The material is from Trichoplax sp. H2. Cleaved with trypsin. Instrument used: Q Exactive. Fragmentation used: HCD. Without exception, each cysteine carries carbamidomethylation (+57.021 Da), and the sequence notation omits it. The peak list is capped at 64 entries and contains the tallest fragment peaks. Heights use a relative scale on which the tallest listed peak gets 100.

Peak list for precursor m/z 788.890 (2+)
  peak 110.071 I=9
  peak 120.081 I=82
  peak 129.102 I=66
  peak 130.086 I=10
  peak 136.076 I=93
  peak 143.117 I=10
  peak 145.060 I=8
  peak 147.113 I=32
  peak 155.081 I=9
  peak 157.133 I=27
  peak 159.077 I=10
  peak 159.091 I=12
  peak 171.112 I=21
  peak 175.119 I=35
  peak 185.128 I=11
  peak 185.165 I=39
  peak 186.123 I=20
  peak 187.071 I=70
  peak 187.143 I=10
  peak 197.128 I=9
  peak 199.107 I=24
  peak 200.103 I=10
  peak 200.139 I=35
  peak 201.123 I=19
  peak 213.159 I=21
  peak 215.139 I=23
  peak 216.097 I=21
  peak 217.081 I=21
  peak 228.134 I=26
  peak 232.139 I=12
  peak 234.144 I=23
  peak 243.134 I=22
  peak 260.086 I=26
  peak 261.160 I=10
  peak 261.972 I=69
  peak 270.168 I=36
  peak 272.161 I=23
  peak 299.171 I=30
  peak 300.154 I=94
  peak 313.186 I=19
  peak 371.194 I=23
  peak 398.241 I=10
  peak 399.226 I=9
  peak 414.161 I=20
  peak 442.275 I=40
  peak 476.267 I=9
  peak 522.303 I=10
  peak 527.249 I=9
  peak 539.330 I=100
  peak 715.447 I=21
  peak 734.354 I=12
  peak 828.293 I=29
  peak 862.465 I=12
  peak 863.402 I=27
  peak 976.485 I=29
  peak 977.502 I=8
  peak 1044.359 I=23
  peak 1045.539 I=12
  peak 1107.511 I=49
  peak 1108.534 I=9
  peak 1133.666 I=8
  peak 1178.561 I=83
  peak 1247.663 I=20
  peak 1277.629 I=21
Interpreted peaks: [(147.113, "y1"), (234.144, "y2"), (476.267, "y4"), (734.354, "y6"), (863.402, "y7"), (976.485, "y8"), (1107.511, "y9"), (1178.561, "y10"), (1277.629, "y11"), (187.071, "b2"), (300.154, "b3"), (399.226, "b4"), (129.102, "y1-H2O"), (130.086, "y1-NH3"), (159.077, "a2"), (272.161, "a3")]
Candidates, best first:
1. GELVAMLEEEELSK (0.99)
PTMs: none | Molecular formula: C67H113N15O26S | Intensity explained: 33% | Bonds covered: 10 of 13 | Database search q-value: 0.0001 | Precursor neutral mass: 1575.765 Da | Order taken from the database: G1-E2, E11-L12